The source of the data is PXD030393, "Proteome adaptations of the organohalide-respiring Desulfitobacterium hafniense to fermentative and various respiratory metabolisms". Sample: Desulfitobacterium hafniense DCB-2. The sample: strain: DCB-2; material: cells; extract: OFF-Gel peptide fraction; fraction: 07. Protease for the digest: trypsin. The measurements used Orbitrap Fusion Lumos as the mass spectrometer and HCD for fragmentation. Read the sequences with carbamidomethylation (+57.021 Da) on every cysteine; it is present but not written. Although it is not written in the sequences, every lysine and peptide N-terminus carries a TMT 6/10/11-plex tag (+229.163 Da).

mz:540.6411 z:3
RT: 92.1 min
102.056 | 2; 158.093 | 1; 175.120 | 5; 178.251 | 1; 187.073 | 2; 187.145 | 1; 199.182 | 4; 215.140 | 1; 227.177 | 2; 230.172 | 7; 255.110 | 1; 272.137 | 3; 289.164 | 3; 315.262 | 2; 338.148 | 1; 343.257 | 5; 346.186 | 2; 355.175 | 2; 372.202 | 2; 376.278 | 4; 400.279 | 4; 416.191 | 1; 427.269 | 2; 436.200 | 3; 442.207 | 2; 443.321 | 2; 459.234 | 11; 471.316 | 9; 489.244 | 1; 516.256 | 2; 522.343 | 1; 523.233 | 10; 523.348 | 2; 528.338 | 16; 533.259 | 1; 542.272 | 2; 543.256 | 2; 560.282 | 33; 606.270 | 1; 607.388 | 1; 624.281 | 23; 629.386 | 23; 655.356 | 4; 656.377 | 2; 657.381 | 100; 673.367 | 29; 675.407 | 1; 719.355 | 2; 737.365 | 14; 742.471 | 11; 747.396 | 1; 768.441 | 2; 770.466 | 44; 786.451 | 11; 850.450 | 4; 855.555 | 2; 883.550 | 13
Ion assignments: 175.12 y1+; 289.16 y2+; 436.20 y3+; 523.23 y4+; 624.28 y5+; 737.37 y6+; 850.45 y7+; 343.26 b1+; 400.28 b2+; 471.32 b3+; 528.34 b4+; 657.38 b5+; 770.47 b6+; 883.55 b7+; 158.09 y1-NH3+; 272.14 y2-NH3+; 372.20 y3-CH4SO+; 459.23 y4-CH4SO+; 560.28 y5-CH4SO+; 606.27 y5-H2O+; 673.37 y6-CH4SO+; 719.36 y6-H2O+; 786.45 y7-CH4SO+; 315.26 a1+; 443.32 a3+; 629.39 a5+; 742.47 a6+; 855.56 a7+; 187.07 internal-GE; 187.15 internal-LT-CO; 199.18 internal-IL-CO; 215.14 internal-LT; 227.18 internal-IL; 102.06 imm E; 230.17 tag ion
Candidates:
  LGAGEILLTSM(ox)NR, probability 99%
Mods: oxidation on M11
Formula: C66[13C]4H123N18[15N]O22S
Calculated monoisotopic mass: 1618.8915 Da
Intensity explained: 91%
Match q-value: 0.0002
Protein match: Imidazole glycerol phosphate synthase subunit HisF (hisF, B8FP24)
Protein positions: 164-176
Taxon: Desulfitobacterium hafniense
Order not shown by the fragments: none